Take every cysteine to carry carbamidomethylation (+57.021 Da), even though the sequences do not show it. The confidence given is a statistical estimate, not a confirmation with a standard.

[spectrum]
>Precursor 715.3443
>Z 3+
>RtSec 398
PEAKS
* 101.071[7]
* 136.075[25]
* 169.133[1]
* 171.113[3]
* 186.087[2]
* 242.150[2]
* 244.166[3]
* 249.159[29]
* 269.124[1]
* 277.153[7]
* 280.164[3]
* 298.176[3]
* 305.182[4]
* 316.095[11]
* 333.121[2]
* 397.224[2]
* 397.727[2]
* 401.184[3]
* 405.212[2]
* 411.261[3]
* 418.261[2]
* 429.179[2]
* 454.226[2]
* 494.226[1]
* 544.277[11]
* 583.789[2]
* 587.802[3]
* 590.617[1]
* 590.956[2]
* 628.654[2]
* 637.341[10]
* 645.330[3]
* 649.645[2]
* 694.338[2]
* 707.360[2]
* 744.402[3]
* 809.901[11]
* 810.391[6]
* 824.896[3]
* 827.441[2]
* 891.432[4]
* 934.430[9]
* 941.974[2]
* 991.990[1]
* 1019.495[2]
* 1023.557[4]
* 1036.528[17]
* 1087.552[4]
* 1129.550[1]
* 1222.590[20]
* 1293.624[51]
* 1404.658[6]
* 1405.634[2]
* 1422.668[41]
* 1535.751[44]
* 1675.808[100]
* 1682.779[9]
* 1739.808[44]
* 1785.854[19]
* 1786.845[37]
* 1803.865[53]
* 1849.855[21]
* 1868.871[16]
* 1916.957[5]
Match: YLQGM[Oxidation]LEAGEGGERPGPGGPR
Conf.: secure, 99%
Mods: oxidation on M5 | Elemental formula: C90H142N28O31S | Error: -0.3 ppm | Explained intensity: 73% | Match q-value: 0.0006 | Precursor neutral mass: 2143.011 Da | Order not shown by the fragments: Y1-L2, G9-E10, G11-E13, P15-R21
Fragment assignments: 101.071 = imm(Q); 136.075 = imm(Y); 186.087 = int. QG; 242.150 = int. LQ; 249.159 = a_2+; 269.124 = int. GPGG; 277.153 = b_2+; 333.121 = int. QGM[Oxidation]; 397.224 = y_8++; 405.212 = b_3+; 637.341 = y_7+; 934.430 = y_19++; 1019.495 = y_11-NH3+; 1036.528 = y_11+; 1222.590 = y_13+; 1293.624 = y_14+; 1404.658 = y_15-H2O+; 1405.634 = y_15-NH3+; 1422.668 = y_15+; 1535.751 = y_16+; 1675.808 = y_18-CH4SO+; 1682.779 = y_17+; 1739.808 = y_18+; 1803.865 = y_19-CH4SO+; 1849.855 = y_19-H2O+; 1916.957 = y_20-CH4SO+

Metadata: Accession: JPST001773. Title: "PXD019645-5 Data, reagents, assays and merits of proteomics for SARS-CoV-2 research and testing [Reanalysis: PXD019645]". The proteins had been digested by trypsin. The instrument in this experiment was Orbitrap Fusion Lumos.